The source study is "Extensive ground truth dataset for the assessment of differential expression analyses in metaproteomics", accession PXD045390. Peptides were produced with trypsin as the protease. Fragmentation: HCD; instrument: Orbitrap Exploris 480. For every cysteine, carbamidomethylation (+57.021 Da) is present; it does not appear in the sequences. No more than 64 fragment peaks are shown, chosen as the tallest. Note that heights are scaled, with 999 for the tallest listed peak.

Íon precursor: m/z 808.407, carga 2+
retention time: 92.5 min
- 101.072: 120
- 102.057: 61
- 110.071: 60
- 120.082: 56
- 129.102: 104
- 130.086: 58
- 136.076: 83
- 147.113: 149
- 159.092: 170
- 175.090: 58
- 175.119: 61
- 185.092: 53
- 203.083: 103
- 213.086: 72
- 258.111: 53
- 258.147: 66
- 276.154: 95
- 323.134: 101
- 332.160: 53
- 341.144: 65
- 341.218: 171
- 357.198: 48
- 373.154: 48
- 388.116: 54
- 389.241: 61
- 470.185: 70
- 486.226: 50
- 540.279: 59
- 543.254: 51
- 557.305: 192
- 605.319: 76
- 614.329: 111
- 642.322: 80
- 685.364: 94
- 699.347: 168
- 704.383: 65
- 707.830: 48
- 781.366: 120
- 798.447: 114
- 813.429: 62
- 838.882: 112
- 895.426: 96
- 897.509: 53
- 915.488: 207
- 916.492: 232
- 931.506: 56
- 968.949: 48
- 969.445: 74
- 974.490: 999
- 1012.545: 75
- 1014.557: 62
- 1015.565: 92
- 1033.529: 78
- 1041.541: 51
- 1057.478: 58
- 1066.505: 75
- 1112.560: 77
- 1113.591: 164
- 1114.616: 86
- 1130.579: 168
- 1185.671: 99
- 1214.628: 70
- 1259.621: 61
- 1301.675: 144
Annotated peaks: 175.119 is y1 +R; 974.490 is y9; 1130.579 is y11 +GV; 1259.621 is y12 +E; 543.254 is b5; 642.322 is b6 +V; 1112.560 is y11-H2O; 614.329 is a6; 159.092 is Imm-W
ID: LGWEGVPQSLESGTR, 0.90
Modifications: none
Intensity explained: 27%
Observed mass: 1614.799 Da
Order not shown by the fragments: L1-W3, P7-T14
Apparently also in the isolation window: YPAVAVVPAGSSVEIR (2+, m/z 807.95): 332.160 is b3; 915.488 is y9; 1012.545 is b11; 1014.557 is y10